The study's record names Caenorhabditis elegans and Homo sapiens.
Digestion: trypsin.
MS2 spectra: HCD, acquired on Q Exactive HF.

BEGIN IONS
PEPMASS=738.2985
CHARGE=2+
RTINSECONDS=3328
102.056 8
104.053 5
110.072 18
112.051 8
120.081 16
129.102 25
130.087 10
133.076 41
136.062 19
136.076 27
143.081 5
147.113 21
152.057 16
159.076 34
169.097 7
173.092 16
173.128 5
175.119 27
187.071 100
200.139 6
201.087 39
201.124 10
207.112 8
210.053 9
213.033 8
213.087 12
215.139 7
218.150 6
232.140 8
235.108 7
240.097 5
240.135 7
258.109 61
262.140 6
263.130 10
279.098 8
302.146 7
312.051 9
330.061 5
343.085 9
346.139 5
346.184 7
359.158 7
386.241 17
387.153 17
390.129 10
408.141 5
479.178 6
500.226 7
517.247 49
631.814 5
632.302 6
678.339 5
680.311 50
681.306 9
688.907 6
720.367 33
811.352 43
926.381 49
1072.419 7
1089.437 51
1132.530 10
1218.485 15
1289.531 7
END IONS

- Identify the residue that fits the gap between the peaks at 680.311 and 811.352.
  Peak-to-peak difference 131.041; matches methionine (M), residue mass 131.040.

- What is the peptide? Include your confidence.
  DAAEYDMYGNNGR (firm, 99%)

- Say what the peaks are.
  102.056 = E immonium, 104.053 = M immonium, 136.076 = Y immonium, 143.081 = internal AA, 159.076 = a2, 173.092 = internal AE-CO, 175.119 = y1, 187.071 = b2, 201.087 = internal AE, 232.140 = y2, 240.097 = b3-H2O, 258.109 = b3, 279.098 = internal YD, 346.184 = y3, 359.158 = a4, 387.153 = b4, 390.129 = internal EYD-H2O, 408.141 = internal EYD, 479.178 = internal AEYD, 500.226 = y5-NH3, 517.247 = y5, 680.311 = y6, 811.352 = y7, 926.381 = y8, 1072.419 = y9-NH3, 1089.437 = y9, 1218.485 = y10, 1289.531 = y11

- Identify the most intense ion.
  The annotation at m/z 187.071 is b2, which stands for the first 2 residues (DA), charge 1+.